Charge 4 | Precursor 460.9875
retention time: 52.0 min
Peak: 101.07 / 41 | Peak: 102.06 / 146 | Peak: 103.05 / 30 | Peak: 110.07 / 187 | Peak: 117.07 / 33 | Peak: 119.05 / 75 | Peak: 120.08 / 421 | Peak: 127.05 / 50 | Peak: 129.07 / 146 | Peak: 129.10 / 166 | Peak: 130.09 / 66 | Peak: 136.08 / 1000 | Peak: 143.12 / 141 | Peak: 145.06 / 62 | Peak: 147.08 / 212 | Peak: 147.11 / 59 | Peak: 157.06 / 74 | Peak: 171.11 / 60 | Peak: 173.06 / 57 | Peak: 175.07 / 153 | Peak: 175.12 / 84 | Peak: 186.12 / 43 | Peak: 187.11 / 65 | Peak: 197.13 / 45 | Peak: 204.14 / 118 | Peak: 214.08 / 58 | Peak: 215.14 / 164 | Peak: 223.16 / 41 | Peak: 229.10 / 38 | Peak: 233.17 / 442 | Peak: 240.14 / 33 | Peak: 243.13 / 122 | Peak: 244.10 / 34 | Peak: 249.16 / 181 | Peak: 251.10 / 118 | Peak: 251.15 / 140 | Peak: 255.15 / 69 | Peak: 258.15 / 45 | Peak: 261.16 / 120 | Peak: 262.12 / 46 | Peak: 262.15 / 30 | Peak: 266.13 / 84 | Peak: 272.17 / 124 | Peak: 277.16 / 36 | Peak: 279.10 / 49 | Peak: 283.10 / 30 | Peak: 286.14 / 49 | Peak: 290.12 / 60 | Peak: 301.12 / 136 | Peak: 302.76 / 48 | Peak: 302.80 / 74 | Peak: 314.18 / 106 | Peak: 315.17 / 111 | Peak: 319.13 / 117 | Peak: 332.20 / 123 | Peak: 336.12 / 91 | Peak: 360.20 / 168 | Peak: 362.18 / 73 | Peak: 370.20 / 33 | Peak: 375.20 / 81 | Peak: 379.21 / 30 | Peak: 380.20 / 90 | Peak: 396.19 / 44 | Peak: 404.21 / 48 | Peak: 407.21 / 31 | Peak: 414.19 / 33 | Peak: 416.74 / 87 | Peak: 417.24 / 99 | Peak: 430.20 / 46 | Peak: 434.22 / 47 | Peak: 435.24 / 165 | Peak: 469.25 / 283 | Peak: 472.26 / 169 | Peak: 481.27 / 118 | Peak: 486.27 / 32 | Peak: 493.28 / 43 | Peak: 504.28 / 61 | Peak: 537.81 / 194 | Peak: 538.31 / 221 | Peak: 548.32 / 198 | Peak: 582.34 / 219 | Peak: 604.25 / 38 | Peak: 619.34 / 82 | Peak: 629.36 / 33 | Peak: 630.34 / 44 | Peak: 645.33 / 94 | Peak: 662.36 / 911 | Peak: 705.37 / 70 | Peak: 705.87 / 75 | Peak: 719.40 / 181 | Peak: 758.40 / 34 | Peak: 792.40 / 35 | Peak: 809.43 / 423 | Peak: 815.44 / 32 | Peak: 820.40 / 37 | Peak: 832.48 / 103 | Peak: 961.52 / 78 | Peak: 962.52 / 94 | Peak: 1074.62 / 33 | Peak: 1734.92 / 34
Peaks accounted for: {"147.11": "y1 +K", "204.14": "y2 +G", "332.20": "y3 +Q", "469.25": "y4 +H", "582.34": "y5 +I", "719.40": "y6 +H", "360.20": "y6++", "832.48": "y7 +L", "416.74": "y7++", "961.52": "y8 +E", "481.27": "y8++", "1074.62": "y9 +L", "537.81": "y9++", "619.34": "y10++ +Y", "705.37": "y12++ +GD", "175.07": "b2 +SS", "319.13": "b4 +SG", "604.25": "b7 +LGD", "129.10": "y1-H2O", "130.09": "y1-NH3", "186.12": "y2-H2O", "187.11": "y2-NH3", "314.18": "y3-H2O", "315.17": "y3-NH3", "472.26": "y8-H2O++", "157.06": "b2-H2O", "244.10": "b3-H2O", "301.12": "b4-H2O", "414.19": "b5-H2O", "147.08": "a2", "240.14": "internal-SGL-H2O", "258.15": "internal-SGL", "286.14": "internal-LGD", "336.12": "internal-GDY", "362.18": "internal-ELH-H2O", "379.21": "internal-IHQ", "380.20": "internal-ELH", "493.28": "internal-LELH", "101.07": "Imm-Q", "102.06": "Imm-E", "110.07": "Imm-H", "136.08": "Imm-Y", "538.31": "y9++ isotope", "705.87": "y12++ isotope", "962.52": "y8 isotope"}
Candidate: SSSGLGDYLELHIHQGK [99%]
Elemental formula: C80H125N23O27; Intensity explained: 49%; Precursor neutral mass: 1839.921 Da

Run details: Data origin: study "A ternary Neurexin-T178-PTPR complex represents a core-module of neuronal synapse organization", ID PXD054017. The study covers Mus musculus and Rattus norvegicus. The digestion used trypsin. Which fragmentation method? HCD.